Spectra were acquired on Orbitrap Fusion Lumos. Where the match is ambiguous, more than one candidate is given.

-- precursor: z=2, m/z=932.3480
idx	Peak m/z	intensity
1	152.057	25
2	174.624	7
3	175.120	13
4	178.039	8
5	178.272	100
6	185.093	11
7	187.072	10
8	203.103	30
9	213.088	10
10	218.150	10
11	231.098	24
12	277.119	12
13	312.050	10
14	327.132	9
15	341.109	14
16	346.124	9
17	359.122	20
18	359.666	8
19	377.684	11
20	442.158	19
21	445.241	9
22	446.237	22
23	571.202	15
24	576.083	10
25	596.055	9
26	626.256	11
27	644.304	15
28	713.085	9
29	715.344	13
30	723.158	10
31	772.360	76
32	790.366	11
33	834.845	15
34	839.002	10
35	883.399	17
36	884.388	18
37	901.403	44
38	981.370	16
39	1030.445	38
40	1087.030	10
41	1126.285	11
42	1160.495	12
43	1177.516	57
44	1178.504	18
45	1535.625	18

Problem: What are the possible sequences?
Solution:
1) TEDGGEFEEGAS[+79.9663]ENNAK, probability 0.99

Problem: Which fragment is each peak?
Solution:
187.072 GE internal
203.103 a2
213.088 b2-H2O
218.150 y2
231.098 b2
277.119 EF internal
346.124 b3
359.122 EDGG internal
442.158 b5-H2O
446.237 y4
571.202 b6-H2O
644.304 y6-H3PO4
715.344 y7-H3PO4
772.360 y8-H3PO4
901.403 y9-H3PO4
981.370 y9-H2O
1030.445 y10-H3PO4
1177.516 y11-H3PO4
1178.504 y11-H3PO4 13C
1535.625 y15-H3PO4

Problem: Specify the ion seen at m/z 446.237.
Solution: Ion y4 is the peak at m/z 446.237: the last 4 residues (NNAK), charge 1+.

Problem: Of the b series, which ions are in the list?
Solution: b2 and b3.

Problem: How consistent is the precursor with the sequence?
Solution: Theory gives m/z 932.3495; the error is then -1.6 ppm.